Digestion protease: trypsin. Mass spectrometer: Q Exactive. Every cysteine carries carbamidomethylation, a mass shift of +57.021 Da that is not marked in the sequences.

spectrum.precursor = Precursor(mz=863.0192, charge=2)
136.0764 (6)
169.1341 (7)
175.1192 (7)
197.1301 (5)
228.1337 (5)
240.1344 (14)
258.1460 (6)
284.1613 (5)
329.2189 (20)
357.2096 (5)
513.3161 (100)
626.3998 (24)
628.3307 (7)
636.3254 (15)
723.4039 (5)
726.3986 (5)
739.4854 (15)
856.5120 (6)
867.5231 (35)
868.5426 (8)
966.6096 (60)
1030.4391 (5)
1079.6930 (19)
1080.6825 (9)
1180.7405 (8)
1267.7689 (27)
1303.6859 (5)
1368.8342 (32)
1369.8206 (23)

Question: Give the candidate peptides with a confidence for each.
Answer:
1. LSGVTSTIVQLIPLQR | 99%

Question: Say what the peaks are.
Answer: 175.1192 is y1 | 228.1337 is int. VQ | 240.1344 is b3-H2O | 258.1460 is b3 | 329.2189 is a4 | 357.2096 is b4 | 513.3161 is y4 | 626.3998 is y5 | 628.3307 is b7-H2O | 739.4854 is y6 | 966.6096 is y8 | 1079.6930 is y9 | 1180.7405 is y10 | 1267.7689 is y11 | 1368.8342 is y12

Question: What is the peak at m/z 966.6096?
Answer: The peak at m/z 966.6096 comes from y8, that is, the last 8 residues (VQLIPLQR), charge 1+.

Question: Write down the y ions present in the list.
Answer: y1, y4, y5, y6, y8, y9, y10, y11 and y12.